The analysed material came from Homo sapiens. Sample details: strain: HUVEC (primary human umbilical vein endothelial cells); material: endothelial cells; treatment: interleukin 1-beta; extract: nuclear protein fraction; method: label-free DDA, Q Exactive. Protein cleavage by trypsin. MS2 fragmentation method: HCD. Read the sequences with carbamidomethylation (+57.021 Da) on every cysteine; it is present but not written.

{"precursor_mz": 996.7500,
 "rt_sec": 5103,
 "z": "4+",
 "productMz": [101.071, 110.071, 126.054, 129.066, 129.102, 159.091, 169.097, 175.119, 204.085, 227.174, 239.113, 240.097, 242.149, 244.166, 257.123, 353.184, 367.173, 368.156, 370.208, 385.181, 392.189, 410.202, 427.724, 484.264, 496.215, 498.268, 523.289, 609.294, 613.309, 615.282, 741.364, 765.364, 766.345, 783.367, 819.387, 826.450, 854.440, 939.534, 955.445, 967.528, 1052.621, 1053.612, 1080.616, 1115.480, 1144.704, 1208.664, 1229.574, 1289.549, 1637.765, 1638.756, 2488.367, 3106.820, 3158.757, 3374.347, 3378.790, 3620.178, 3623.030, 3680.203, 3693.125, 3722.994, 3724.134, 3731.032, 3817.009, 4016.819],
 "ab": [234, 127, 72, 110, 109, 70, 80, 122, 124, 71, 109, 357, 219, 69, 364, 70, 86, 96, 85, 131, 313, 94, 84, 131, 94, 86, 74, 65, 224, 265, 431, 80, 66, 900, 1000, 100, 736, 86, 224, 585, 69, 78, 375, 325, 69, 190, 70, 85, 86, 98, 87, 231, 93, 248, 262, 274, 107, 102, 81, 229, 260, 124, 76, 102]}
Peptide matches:
- RAQQEQLLLQKQLQQQQQQPPSQLCTAPASSHER picked at isotope +1 [20%]
- RAQQEQLLLQKQ[Deamidated]LQQQQQQPPSQLCTAPASSHER [10%]
- RAQQEQLLLQKQLQ[Deamidated]QQQQQPPSQLCTAPASSHER [10%]
- RAQQEQLLLQKQLQQQQQQ[Deamidated]PPSQLCTAPASSHER [10%]
Measured neutral mass: 3982.971 Da (M+1 peak)
Explained peaks for the first candidate: 101.071 -> imm Q; 110.071 -> imm H; 169.097 -> internal-AP; 175.119 -> y1; 227.174 -> internal-LL; 242.149 -> internal-QL; 257.123 -> internal-QQ; 370.208 -> internal-QLQ; 385.181 -> internal-QQQ; 392.189 -> y7++; 410.202 -> y11+++; 427.724 -> b7++; 484.264 -> b4; 498.268 -> internal-QLQQ; 523.289 -> internal-PPSQL; 613.309 -> b5; 615.282 -> y5; 741.364 -> b6; 765.364 -> y7-H2O; 766.345 -> y7-NH3; 783.367 -> y7; 819.387 -> y15++; 826.450 -> a7; 854.440 -> b7; 939.534 -> a8; 955.445 -> y9; 967.528 -> b8; 1052.621 -> a9; 1080.616 -> b9; 1115.480 -> y10; 1208.664 -> b10; 1637.765 -> y15; 1638.756 -> y15 isotope